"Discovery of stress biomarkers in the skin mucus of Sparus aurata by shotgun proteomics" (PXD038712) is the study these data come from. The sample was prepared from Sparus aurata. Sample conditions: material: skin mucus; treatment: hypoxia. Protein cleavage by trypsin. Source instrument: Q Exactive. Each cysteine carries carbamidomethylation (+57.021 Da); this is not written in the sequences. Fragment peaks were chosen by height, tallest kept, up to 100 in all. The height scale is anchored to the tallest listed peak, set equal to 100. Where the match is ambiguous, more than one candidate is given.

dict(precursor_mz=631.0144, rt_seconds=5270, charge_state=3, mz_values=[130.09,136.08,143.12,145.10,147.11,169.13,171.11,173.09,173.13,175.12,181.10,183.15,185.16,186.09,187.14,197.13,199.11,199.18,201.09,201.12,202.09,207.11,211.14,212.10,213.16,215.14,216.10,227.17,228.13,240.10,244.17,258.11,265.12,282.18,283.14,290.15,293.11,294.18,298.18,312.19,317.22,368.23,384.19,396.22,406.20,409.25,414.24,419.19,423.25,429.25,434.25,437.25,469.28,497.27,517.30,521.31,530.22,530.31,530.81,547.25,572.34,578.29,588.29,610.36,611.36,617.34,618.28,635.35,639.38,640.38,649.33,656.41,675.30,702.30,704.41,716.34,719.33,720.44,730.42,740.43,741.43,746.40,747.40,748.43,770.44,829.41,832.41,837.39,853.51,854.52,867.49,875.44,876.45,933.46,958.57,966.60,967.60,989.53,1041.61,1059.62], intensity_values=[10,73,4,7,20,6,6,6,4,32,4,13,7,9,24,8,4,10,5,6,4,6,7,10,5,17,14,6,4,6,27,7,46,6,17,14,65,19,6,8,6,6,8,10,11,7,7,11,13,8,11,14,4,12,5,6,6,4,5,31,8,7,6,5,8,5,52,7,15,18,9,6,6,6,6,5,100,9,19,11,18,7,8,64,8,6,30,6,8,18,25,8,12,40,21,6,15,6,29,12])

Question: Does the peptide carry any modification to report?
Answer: None.

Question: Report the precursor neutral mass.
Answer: (m/z − 1.00728) × 3 = 1890.021 Da.

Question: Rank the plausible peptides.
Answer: VLSHPTLPITITAQEDR [0.99]

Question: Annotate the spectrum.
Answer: int TA-CO 145.10 | int PT-CO 171.11 | int TA 173.09 | int LS-CO 173.13 | y1+ 175.12 | int PT-H2O 181.10 | int LP-CO 183.15 | a2+ 185.16 | int TL-CO 187.14 | int TL-H2O 197.13 | int PT 199.11 | int LS 201.12 | int LP 211.14 | b2+ 213.16 | int TL 215.14 | int QE-H2O 240.10 | int QE 258.11 | y4-H2O++ 265.12 | b3-H2O+ 282.18 | y2+ 290.15 | int PTL-H2O 294.18 | int PTL 312.19 | a4+ 409.25 | b8-H2O++ 414.24 | y3+ 419.19 | b8++ 423.25 | b4+ 437.25 | b10-H2O++ 521.31 | y4-NH3+ 530.22 | b10++ 530.31 | b10++ 13C 530.81 | y4+ 547.25 | b6-H2O+ 617.34 | y5+ 618.28 | b6+ 635.35 | y6-NH3+ 702.30 | y6+ 719.33 | a7+ 720.44 | b7-H2O+ 730.42 | b7+ 748.43 | y7+ 832.41 | y8+ 933.46 | b9+ 958.57 | b10-H2O+ 1041.61 | b10+ 1059.62
Probable second peptide in the scan: YEILTPNAIPK (2+, m/z 629.86): y1+ 147.11 | y2+ 244.17 | b2+ 293.11 | b3+ 406.20 | y6+ 639.38 | y7+ 740.43 | y8+ 853.51 | y9+ 966.60